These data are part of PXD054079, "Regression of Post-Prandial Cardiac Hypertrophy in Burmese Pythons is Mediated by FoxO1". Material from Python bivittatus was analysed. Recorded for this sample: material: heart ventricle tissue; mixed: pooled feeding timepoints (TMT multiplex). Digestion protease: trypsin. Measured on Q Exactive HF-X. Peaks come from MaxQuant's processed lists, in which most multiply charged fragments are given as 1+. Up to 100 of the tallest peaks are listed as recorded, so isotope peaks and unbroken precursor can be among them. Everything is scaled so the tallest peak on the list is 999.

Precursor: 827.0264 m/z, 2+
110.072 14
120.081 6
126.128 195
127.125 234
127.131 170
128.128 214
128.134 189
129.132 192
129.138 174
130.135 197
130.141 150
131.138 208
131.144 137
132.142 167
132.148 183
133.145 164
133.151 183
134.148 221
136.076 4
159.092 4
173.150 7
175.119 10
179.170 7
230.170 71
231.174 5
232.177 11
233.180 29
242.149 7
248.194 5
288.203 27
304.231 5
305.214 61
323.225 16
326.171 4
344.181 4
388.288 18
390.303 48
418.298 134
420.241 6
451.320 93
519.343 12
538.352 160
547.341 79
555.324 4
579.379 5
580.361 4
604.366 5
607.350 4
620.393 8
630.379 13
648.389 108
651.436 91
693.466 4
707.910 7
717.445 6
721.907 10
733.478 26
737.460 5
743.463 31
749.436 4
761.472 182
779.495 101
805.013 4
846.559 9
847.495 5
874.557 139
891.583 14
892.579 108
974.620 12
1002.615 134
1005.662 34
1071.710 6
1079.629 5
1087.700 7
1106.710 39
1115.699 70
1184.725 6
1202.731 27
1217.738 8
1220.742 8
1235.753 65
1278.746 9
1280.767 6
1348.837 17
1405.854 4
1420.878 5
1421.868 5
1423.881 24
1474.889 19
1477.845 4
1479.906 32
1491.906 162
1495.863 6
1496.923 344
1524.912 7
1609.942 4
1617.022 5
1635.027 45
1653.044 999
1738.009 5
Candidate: [TMTpro]-IETIIQISK[TMTpro] (prob. 99%)
Mods: a TMTpro tag on the N-terminus and a TMTpro tag on K9
Molecular formula: C63[13C]14H135N13[15N]4O21
Theoretical neutral mass: 1652.0370 Da
Precursor mass error: +0.8 ppm
Matched intensity: 85%
Cleavages seen: 8 of 8
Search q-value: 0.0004
Protein match: Integrin alpha-1-like (LOC103053820, A0A9F2WJ54)
Species: Python bivittatus
Neutral mass: 1652.038 Da
Residues the ladder does not order: none
Annotated peaks:
- 451.320: y1+
- 538.352: y2+
- 651.436: y3+
- 779.495: y4+
- 892.579: y5+
- 1005.662: y6+
- 1106.710: y7+
- 1235.753: y8+
- 418.298: b1+
- 547.341: b2+
- 648.389: b3+
- 761.472: b4+
- 874.557: b5+
- 1002.615: b6+
- 1115.699: b7+
- 1202.731: b8+
- 1217.738: y8-H2O+
- 630.379: b3-H2O+
- 743.463: b4-H2O+
- 1184.725: b8-H2O+
- 390.303: a1+
- 519.343: a2+
- 620.393: a3+
- 733.478: a4+
- 846.559: a5+
- 974.620: a6+
- 1087.700: a7+
- 1653.044: parent+
- 242.149: internal-IQ
- 326.171: internal-ETI-H2O
- 344.181: internal-ETI
- 305.214: cleaved tag
- 126.128: reporter ion
- 127.125: reporter ion
- 127.131: reporter ion
- 128.128: reporter ion
- 128.134: reporter ion
- 129.132: reporter ion
- 129.138: reporter ion
- 130.135: reporter ion
- 130.141: reporter ion
- 131.138: reporter ion
- 131.144: reporter ion
- 132.142: reporter ion
- 132.148: reporter ion
- 133.145: reporter ion
- 133.151: reporter ion
- 134.148: reporter ion